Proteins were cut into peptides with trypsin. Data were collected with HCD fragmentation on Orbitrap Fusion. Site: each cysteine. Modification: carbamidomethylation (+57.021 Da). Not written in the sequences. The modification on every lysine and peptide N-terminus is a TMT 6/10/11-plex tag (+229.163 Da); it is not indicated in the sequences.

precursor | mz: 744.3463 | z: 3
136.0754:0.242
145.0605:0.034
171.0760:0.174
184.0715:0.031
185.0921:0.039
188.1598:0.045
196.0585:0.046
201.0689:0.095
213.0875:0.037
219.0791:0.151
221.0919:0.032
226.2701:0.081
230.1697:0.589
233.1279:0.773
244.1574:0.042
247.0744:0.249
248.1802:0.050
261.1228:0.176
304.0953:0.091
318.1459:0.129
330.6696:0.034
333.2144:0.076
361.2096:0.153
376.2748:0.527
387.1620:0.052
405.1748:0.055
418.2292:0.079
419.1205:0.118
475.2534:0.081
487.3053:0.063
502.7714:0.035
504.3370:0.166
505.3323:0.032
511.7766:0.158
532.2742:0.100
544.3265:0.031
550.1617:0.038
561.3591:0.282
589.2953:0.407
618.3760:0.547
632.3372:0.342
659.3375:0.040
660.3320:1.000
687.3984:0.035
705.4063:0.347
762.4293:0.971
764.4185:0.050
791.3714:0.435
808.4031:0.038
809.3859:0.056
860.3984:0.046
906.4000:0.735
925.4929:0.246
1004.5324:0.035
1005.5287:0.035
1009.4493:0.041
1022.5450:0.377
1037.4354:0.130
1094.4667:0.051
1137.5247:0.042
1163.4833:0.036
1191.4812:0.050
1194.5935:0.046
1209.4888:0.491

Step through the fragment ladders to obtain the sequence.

The precursor appears at m/z 744.3463 with charge 3+; its neutral mass is 2230.017 Da.

y-ion ladder, read starting at the C-terminus, from H2O plus a proton (19.018):
y1 376.2748: +357.2570 = K(+229.16)
y2 504.3370: +128.0622 = Q
y3 561.3591: +57.0221 = G
y4 618.3760: +57.0169 = G
y5 705.4063: +87.0303 = S
y6 762.4293: +57.0230 = G
y7 925.4929: +163.0636 = Y
y8 1022.5450: +97.0521 = P
y10 1194.5935: +172.0485 = maybe D + G; order not shown
Step from the last y ion to MH+: 1036.43 = unidentified residues

The b-ion series, read from the N-terminus, with a start of 1.007 (one proton):
b1 361.2096: +360.2023 = M with the terminal +229.16
b2 418.2292: +57.0196 = G
b3 475.2534: +57.0242 = G
b4 532.2742: +57.0208 = G
b5 589.2953: +57.0211 = G
b6 660.3320: +71.0367 = A
b7 791.3714: +131.0394 = M
b8 906.4000: +115.0286 = maybe D
b9 1037.4354: +131.0354 = M
b10 1094.4667: +57.0313 = G
b11 1209.4888: +115.0221 = D

So far the sequence reads MGGGGAM[115.0286]MGDPYGSGGQK, with masses in place of the unread parts.

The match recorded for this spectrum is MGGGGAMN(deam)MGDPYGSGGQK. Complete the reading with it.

- N(deam): calculated 115.027, observed 115.0286
The peptide's calculated mass is 2230.022 Da.

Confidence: firm, 99%
Fragment annotation: 376.2748 -> y1, 504.3370 -> y2, 561.3591 -> y3, 618.3760 -> y4, 705.4063 -> y5, 762.4293 -> y6, 925.4929 -> y7, 1022.5450 -> y8, 511.7766 -> y8^2, 1194.5935 -> y10, 361.2096 -> b1, 418.2292 -> b2, 475.2534 -> b3, 532.2742 -> b4, 589.2953 -> b5, 660.3320 -> b6, 791.3714 -> b7, 906.4000 -> b8, 1037.4354 -> b9, 1094.4667 -> b10, 1209.4888 -> b11, 487.3053 -> y2-NH3, 244.1574 -> y2-NH3^2, 544.3265 -> y3-NH3, 687.3984 -> y5-H2O, 1004.5324 -> y8-H2O, 502.7714 -> y8-H2O^2, 1191.4812 -> b11-H2O, 333.2144 -> a1, 632.3372 -> a6, 1009.4493 -> a9, 145.0605 -> internal-GS, 185.0921 -> internal-DP-CO, 213.0875 -> internal-DP, 219.0791 -> internal-MN(deam)-CO, 221.0919 -> internal-YG, 233.1279 -> internal-PY-CO, 247.0744 -> internal-MN(deam), 261.1228 -> internal-PY, 304.0953 -> internal-N(deam)MG, 318.1459 -> internal-PYG, 405.1748 -> internal-PYGS, 419.1205 -> internal-N(deam)MGD, 136.0754 -> imm. Y, 230.1697 -> intact tag, 1005.5287 -> y8-H2O iso1